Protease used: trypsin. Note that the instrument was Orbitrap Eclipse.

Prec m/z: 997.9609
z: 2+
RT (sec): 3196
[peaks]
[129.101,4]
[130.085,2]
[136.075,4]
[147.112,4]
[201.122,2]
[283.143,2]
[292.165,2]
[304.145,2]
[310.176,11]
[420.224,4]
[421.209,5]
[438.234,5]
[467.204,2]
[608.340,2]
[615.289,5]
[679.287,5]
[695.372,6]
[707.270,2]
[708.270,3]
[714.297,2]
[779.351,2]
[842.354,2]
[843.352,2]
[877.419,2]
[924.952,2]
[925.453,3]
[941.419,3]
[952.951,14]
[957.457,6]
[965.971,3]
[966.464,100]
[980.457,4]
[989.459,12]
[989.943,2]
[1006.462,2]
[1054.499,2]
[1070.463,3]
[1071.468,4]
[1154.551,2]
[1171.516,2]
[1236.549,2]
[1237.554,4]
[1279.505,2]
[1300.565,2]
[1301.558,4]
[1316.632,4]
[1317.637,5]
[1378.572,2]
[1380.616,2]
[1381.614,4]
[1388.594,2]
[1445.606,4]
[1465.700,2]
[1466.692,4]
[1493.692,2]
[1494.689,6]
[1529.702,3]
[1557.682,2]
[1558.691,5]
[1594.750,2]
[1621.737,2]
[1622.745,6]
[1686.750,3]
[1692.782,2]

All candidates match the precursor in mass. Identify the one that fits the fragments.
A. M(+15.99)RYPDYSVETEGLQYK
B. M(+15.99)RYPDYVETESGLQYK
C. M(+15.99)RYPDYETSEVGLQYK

Final answer: B, M(+15.99)RYPDYVETESGLQYK. Matched b and y ions: 11 for A, 18 for B and 11 for C.

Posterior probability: 99%
Fragment annotation: 989.459 -> parent-NH3 2+, 310.176 -> y2, 695.372 -> y6, 615.289 -> b5-CH4SO, 1317.637 -> y11 iso1, 679.287 -> b5, 421.209 -> y3-NH3, 438.234 -> y3, 147.112 -> y1, 129.101 -> y1-H2O, 420.224 -> y3-H2O, 136.075 -> imm(Y), 1316.632 -> y11, 1071.468 -> b8 iso1, 1070.463 -> b8, 1529.702 -> a13, 925.453 -> y8, 941.419 -> b7, 1006.462 -> b8-CH4SO, 877.419 -> b7-CH4SO, 130.085 -> y1-NH3, 1054.499 -> y9, 608.340 -> y5, 292.165 -> y2-H2O, 714.297 -> b12-NH3 2+, 1300.565 -> b10, 1557.682 -> b13, 779.351 -> b13 2+, 842.354 -> b6, 304.145 -> b2, 467.204 -> b3, 1171.516 -> b9, 1236.549 -> b10-CH4SO, 1493.692 -> b13-CH4SO